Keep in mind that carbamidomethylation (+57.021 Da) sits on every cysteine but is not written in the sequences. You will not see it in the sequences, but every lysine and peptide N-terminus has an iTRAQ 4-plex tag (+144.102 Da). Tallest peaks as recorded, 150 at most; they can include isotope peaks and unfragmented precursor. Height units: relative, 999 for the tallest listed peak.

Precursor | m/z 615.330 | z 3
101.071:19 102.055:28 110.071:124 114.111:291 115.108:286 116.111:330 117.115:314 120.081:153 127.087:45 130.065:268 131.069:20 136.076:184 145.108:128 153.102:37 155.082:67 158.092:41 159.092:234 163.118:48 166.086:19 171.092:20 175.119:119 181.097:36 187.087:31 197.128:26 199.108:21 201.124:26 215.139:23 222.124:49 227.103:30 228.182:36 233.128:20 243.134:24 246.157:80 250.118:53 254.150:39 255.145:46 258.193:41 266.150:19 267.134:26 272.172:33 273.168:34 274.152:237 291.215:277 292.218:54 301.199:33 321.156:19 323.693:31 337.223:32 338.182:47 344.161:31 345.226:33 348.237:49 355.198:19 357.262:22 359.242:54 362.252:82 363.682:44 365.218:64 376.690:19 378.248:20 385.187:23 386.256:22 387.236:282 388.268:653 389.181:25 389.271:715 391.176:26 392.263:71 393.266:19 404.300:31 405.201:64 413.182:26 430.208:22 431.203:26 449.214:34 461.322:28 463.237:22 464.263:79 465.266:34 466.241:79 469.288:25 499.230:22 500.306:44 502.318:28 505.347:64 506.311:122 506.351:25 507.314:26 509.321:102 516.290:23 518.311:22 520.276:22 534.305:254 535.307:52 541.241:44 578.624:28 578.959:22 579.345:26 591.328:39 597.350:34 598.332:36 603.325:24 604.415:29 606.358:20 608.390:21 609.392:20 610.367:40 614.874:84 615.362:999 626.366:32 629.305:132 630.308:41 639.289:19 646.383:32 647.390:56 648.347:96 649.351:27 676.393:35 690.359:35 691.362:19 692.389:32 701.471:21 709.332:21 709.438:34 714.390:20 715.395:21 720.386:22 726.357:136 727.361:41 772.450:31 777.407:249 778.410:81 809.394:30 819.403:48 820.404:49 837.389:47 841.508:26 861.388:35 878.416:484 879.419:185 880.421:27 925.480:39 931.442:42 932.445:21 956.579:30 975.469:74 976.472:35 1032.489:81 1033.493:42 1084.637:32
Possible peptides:
* LLEFYDTTAHFAK (confidence 0.95)
Mods: only the fixed ones; Chemical formula: C82[13C]6H130N18[15N]2O23; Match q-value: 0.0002; Organism: Mus musculus; Neutral mass: 1842.968 Da; Residues the ladder does not order: L2-F4, Y5-D6, T7-A9
Marked peaks: 116.111 reporter ion; 117.115 reporter ion; 114.111 reporter ion; 115.108 reporter ion; 291.215 y1; 136.076 Imm-Y; 120.081 Imm-F; 145.108 tag ion; 110.071 Imm-H; 509.321 y3; 362.252 y2; 647.390 b4; 292.218 y1 isotope; 258.193 b1; 925.480 b6; 345.226 y2-NH3; 646.383 y4; 323.693 y4++; 102.055 Imm-E

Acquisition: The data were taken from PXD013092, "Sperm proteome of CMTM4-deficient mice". The sample under study is from Mus musculus. Conditions of this sample: material: sperm; itraq mix: Cmtm4 knockout and wild type. Digestion was done with trypsin. Source instrument: Q Exactive.